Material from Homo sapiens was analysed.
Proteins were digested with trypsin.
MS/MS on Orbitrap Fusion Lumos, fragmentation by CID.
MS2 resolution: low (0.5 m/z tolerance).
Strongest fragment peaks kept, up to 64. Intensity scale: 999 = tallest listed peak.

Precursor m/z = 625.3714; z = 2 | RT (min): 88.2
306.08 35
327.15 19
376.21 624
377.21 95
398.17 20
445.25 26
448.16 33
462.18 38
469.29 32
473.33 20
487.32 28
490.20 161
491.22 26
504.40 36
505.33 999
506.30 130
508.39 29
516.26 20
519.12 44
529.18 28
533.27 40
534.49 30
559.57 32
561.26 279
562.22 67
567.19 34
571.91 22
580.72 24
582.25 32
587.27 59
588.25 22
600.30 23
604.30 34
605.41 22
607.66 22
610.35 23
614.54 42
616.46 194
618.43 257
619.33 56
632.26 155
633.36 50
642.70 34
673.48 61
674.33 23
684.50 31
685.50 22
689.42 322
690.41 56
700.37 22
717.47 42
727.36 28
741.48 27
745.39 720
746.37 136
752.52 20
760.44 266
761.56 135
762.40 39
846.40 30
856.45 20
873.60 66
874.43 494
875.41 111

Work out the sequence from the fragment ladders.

Precursor record: m/z 625.3714 | charge 2+ | neutral mass 1248.728 Da.

With water plus a proton (19.018) as the starting point, the y ladder from the C-terminus reads:
y1 376.21: +357.19 = K(+229.16)
y2 505.33: +129.12 = E
y3 618.43: +113.10 = L/I
y4 689.42: +70.99 = A
y5 760.44: +71.02 = A
y6 873.60: +113.16 = L/I
The whole peptide (MH+) lies 376.14 above the last y ion, matching a gap that this step does not resolve

From a start of one proton (1.007), the b ions read from the N-terminal end:
b? 306.08: +305.07 = a gap that this step does not resolve
b? 490.20: +184.12 = a gap (could be A + L/I, or P + S, in either order)
b? 561.26: +71.06 = A
b? 632.26: +71.00 = A
b? 745.39: +113.13 = L/I
b? 874.43: +129.04 = E
From the last b ion to the whole peptide (MH+, less water): 357.29 = K(+229.16)

b 306.08 plus y 873.60 differs from the neutral mass plus two protons by 71.06 = A

Together the steps give (305.07 Da)ALAALEK[TMT6plex], with each open stretch written as its mass. Leu and Ile weigh the same, so both are written L.

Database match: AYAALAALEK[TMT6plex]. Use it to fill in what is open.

305.07 = AYA (calculated 305.138)
Calculated mass 1248.728 Da; observed 1248.728 Da.

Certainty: confident
Peak annotations: y_1+ (376.21), y_2+ (505.33), y_3+ (618.43), y_4+ (689.42), y_5+ (760.44), y_6+ (873.60), b_3+ (306.08), b_5+ (490.20), b_6+ (561.26), b_7+ (632.26), b_8+ (745.39), b_9+ (874.43), y_2-H2O+ (487.32), b_8-H2O+ (727.36), p-H2O++ (616.46), b_5+ 13C (491.22), y_2+ 13C (506.30), b_6+ 13C (562.22), y_3+ 13C (619.33), b_7+ 13C (633.36), y_4+ 13C (690.41), b_8+ 13C (746.37), y_5+ 13C (761.56), b_9+ 13C (875.41)